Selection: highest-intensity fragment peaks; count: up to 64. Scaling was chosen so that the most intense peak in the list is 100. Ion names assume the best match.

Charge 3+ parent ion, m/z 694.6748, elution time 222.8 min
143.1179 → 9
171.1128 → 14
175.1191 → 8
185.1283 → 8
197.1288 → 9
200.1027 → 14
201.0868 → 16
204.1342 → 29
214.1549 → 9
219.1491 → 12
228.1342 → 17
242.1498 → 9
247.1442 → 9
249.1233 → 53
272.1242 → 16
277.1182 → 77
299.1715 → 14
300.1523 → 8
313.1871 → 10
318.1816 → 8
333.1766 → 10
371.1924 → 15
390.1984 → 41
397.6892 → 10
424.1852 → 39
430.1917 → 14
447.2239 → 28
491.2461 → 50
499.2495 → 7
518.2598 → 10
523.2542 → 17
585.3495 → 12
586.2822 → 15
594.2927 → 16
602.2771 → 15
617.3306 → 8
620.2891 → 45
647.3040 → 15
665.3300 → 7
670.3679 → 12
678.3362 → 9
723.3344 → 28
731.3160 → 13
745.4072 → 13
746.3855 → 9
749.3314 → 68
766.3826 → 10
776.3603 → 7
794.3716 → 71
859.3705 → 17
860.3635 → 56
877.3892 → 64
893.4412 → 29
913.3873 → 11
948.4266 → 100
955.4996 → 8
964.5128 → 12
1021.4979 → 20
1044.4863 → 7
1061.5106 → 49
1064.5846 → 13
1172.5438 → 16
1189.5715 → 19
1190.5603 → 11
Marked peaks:
mz,ion
204.13,y1 +K[Carbamidomethyl]
333.18,y2 +E
390.20,y3 +G
491.25,y4 +T
620.29,y5 +E
749.33,y6 +E
877.39,y7 +Q
948.43,y8 +A
1061.51,y9 +L
1189.57,y10 +Q
277.12,b2 +FE
424.19,b3 +F
523.25,b4 +V
594.29,b5 +A
723.33,b6 +E
794.37,b7 +A
893.44,b8 +V
1021.50,b9 +Q
602.28,y5-H2O
731.32,y6-H2O
860.36,y7-NH3
430.19,y7-H2O²⁺
1044.49,y9-NH3
1172.54,y10-NH3
586.28,y10-H2O²⁺
776.36,b7-H2O
249.12,a2
143.12,int(VA-CO)
171.11,int(VA)
185.13,int(LA)
200.10,int(AQ)
201.09,int(AE)
214.15,int(QL-CO)
219.15,int(FV-CO)
228.13,int(VQ)
242.15,int(QL)
247.14,int(FV)
272.12,int(AEA)
299.17,int(AVQ)
313.19,int(QLA)
318.18,int(FVA)
371.19,int(VAEA)
447.22,int(EFVA)
Proposed sequence: FEFVAEAVQLAQEETGEK[Carbamidomethyl]
Probability: 65%
Other candidates: FEFVAEAVQLAQEETGE[Carbamidomethyl]K, probability 10%; none of these, probability 25%
Too few site-determining ions to place the modification firmly.
Precursor neutral mass: 2081.003 Da

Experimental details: Proteolytic enzyme: trypsin. Spectra were acquired by HCD fragmentation; the instrument was Q Exactive.